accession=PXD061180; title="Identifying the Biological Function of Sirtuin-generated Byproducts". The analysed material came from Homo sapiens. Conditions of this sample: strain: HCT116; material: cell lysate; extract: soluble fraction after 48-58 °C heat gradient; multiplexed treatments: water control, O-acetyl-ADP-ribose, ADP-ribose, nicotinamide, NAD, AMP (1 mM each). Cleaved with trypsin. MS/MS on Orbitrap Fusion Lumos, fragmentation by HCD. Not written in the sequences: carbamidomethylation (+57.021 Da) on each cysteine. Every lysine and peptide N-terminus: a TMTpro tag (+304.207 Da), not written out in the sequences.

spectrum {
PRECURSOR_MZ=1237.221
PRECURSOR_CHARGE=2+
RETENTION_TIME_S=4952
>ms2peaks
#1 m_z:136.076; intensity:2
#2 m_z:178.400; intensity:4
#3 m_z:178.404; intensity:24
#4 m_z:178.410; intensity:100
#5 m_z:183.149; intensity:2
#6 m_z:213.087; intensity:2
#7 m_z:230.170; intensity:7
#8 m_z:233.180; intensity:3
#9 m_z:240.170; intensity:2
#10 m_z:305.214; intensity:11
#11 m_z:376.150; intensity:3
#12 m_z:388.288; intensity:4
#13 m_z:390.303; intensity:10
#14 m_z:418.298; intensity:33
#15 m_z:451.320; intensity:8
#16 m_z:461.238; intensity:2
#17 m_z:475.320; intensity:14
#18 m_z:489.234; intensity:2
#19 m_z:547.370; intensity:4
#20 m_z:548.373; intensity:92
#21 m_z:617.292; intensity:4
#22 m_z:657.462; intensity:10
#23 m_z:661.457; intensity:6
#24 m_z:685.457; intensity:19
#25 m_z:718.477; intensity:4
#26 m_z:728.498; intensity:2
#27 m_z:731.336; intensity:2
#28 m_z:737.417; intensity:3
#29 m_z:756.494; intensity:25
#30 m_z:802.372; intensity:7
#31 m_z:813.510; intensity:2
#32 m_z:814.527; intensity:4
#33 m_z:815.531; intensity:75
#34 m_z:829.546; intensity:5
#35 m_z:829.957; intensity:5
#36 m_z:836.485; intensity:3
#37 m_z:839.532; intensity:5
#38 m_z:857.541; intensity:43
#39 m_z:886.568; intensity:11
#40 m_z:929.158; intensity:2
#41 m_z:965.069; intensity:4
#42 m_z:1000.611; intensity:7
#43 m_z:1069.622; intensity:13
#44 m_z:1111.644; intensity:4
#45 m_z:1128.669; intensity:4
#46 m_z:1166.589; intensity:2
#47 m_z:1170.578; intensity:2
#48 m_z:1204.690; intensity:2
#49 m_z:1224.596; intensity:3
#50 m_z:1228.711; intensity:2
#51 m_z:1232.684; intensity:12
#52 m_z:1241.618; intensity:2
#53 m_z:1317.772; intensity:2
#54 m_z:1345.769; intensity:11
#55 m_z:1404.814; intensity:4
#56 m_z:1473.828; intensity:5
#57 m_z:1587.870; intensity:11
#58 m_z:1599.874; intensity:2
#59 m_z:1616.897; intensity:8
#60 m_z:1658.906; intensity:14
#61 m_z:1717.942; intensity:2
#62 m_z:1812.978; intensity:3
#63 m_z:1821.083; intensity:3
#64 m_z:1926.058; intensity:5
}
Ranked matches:
- IGPIATPDYIQNAPGLPK, 0.99
Mods: only the fixed ones | Elemental formula: C102[13C]14H187N23[15N]4O31 | Intensity explained: 72% | Backbone bonds with an ion: 15 of 17 | Organism: Homo sapiens | Observed mass: 2472.427 Da | Order taken from the database: P3-I4, P7-D8
Peak assignments:
451.32	y1
548.37	y2
661.46	y3
718.48	y4
815.53	y5
886.57	y6
1000.61	y7
1128.67	y8
1404.81	y10
1616.90	y12
1717.94	y13
418.30	b1
475.32	b2
685.46	b4
756.49	b5
857.54	b6
1069.62	b8
1232.68	b9
1345.77	b10
1473.83	b11
1587.87	b12
1658.91	b13
1812.98	b15
1926.06	b16
1111.64	y8-NH3
1599.87	y12-NH3
839.53	b6-H2O
390.30	a1
657.46	a4
728.50	a5
829.55	a6
1204.69	a9
1317.77	a10
1228.71	p-NH3 2+
213.09	int PD
376.15	int PDY
489.23	int PDYI
617.29	int PDYIQ
731.34	int PDYIQN
136.08	imm. Y
305.21	tag ion